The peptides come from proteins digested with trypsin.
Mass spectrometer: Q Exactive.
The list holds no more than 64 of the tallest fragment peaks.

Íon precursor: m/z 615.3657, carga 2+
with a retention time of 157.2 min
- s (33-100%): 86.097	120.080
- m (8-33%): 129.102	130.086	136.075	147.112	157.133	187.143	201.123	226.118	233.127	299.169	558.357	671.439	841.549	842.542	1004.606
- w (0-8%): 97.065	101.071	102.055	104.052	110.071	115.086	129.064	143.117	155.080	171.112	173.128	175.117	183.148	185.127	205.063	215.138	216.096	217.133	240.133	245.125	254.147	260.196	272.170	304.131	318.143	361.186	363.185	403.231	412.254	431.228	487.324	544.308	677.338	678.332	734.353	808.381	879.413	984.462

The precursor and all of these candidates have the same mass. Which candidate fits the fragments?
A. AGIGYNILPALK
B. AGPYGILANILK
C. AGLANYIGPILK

Best fit: B

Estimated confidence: near certain, 99%
Fragment ions:
  86.097 immonium L/I
  101.071 a2+
  129.064 b2+
  129.102 y1-H2O+
  130.086 y1-NH3+
  136.075 immonium Y
  143.117 internal-GI-CO
  147.112 y1+
  155.080 internal-GP
  157.133 internal-LA-CO
  171.112 internal-GI
  185.127 internal-LA
  226.118 b3+
  260.196 y2+
  299.169 internal-LAN
  318.143 internal-GPY
  412.254 internal-ILAN
  431.228 internal-PYGI
  487.324 y4+
  544.308 internal-PYGIL
  558.357 y5+
  671.439 y6+
  841.549 y8+
  1004.606 y9+